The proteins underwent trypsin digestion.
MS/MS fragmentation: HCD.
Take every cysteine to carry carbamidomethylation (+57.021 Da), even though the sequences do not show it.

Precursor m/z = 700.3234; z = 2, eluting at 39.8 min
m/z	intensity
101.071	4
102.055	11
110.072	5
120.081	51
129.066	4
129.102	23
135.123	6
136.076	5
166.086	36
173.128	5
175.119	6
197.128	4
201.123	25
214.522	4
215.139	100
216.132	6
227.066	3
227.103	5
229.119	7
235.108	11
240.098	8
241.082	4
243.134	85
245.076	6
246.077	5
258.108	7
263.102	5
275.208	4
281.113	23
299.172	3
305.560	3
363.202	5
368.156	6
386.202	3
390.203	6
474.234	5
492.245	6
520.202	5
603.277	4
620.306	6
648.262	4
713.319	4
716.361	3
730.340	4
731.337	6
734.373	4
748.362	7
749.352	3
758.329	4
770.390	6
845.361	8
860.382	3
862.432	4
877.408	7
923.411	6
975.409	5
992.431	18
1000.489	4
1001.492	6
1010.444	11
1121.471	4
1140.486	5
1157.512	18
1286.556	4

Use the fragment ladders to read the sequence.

The precursor ion (m/z 700.3234, charge 2+) has a neutral mass of 1398.632 Da.

y series | from C-terminus | start H2O + H+ (19.018):
y1 166.086: +147.068 = F
y2 281.113: +115.027 = D
y ion 923.411: +642.298 = residues left unassigned
y ion 1010.444: +87.033 = S
y ion 1157.512: +147.068 = F
y ion 1286.556: +129.044 = E
From the last y ion to the whole peptide (MH+): 113.08 = L/I

b series, N-terminal residue first, counted from a proton (1.007):
b2 243.134: +242.127 = a gap that could be E + L/I, or K + N
b3 390.203: +147.069 = F
b ion 734.373: +344.170 = residues left unassigned
b ion 862.432: +128.059 = Q

The complement of y 923.411 lies 257.14 from b 734.373: a gap that could be E + K, or R + T
The complement of y 281.113 lies 257.10 from b 862.432: a gap that could be A + W, or C(+57.02) + P, or E + Q

Together the steps give LEFS[257.14]Q[257.10]DF, with each open stretch written as its mass. Read L as L or I.

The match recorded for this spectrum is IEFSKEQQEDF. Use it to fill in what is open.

257.14 = KE (calculated 257.138)
257.10 = QE (calculated 257.101)
The peptide's calculated mass is 1398.630 Da.

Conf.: 0.99
Ions assigned:
* 101.071 = Q immonium
* 102.055 = E immonium
* 120.081 = F immonium
* 166.086 = y1+
* 215.139 = a2+
* 227.066 = int ED-H2O
* 235.108 = int FS
* 240.098 = int EQ-H2O
* 243.134 = b2+
* 245.076 = int ED
* 258.108 = int EQ
* 263.102 = y2-H2O+
* 281.113 = y2+
* 363.202 = int FSK
* 386.202 = int KEQ
* 390.203 = b3+
* 492.245 = int EFSK
* 520.202 = y4-H2O+
* 648.262 = y5-H2O+
* 716.361 = b6-H2O+
* 734.373 = b6+
* 862.432 = b7+
* 923.411 = y7+
* 992.431 = y8-H2O+
* 1010.444 = y8+
* 1140.486 = y9-NH3+
* 1157.512 = y9+
* 1286.556 = y10+